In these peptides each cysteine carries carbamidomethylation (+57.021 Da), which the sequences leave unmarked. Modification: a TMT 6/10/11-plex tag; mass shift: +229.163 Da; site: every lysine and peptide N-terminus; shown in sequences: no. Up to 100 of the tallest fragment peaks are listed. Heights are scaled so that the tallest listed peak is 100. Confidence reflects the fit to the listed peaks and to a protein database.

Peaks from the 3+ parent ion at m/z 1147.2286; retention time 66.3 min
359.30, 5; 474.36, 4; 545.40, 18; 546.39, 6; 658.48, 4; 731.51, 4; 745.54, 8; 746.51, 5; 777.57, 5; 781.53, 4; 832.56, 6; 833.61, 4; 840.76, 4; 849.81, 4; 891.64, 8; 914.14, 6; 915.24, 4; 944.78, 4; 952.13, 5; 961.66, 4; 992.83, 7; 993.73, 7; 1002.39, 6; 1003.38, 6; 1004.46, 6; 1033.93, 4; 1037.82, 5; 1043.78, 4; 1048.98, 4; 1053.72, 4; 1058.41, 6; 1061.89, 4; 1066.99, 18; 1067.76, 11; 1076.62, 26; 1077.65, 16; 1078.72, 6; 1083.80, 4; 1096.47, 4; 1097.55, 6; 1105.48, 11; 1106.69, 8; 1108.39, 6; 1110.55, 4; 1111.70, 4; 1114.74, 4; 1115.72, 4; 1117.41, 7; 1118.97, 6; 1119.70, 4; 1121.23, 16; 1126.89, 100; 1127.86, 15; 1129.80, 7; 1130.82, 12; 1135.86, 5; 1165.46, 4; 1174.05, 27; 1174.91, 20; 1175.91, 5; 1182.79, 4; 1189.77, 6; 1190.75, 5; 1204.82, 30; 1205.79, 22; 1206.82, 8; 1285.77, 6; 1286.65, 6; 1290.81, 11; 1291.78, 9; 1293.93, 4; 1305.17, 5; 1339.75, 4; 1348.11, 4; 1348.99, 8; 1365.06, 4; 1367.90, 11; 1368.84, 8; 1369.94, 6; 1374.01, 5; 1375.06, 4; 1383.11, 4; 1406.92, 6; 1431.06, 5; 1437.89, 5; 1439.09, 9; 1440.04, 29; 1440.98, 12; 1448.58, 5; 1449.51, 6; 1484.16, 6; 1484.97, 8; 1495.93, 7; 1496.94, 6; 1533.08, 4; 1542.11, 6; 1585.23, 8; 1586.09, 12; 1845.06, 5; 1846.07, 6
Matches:
  GLETFSQLVYQDSFGTFTIN[+0.9840]ESSIADSPR: probable, 95%
Calculated monoisotopic mass: 3438.6670 Da
Explained intensity: 29%
Bond coverage: 16 of 28
Residues the ladder does not order: G1-F5, S6-V9, D12-F14, G15-T16, S27-R29
Fragment assignments: 1204.82 (b9) | 1076.62 (y10) | 1205.79 (b9 iso1) | 545.40 (y5) | 1077.65 (y10 iso1) | 1290.81 (y12) | 1367.90 (b10) | 1291.78 (y12 iso1) | 1368.84 (b10 iso1) | 745.54 (y7) | 1495.93 (b11) | 1496.94 (b11 iso1) | 832.56 (y8) | 1189.77 (y11) | 546.39 (y5 iso1) | 1846.07 (b14 iso1) | 1437.89 (y13) | 777.57 (b5) | 1190.75 (y11 iso1) | 359.30 (y3) | 1845.06 (b14) | 746.51 (y7 iso1) | 474.36 (y4) | 961.66 (y9) | 833.61 (y8 iso1) | 1182.79 (b19^2) | 658.48 (y6)

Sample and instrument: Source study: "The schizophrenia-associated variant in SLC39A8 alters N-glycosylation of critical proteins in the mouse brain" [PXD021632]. Sample conditions: organism: Mus musculus; material: cerebral cortex; time: adult; extract: N-glycopeptides (HILIC and multi-lectin enrichment, PNGase F deglycosylated); fraction: 11. The digesting enzyme was trypsin. The measurements used Orbitrap Fusion Lumos as the mass spectrometer and CID for fragmentation. The fragment scans are low resolution (about ±0.5 m/z).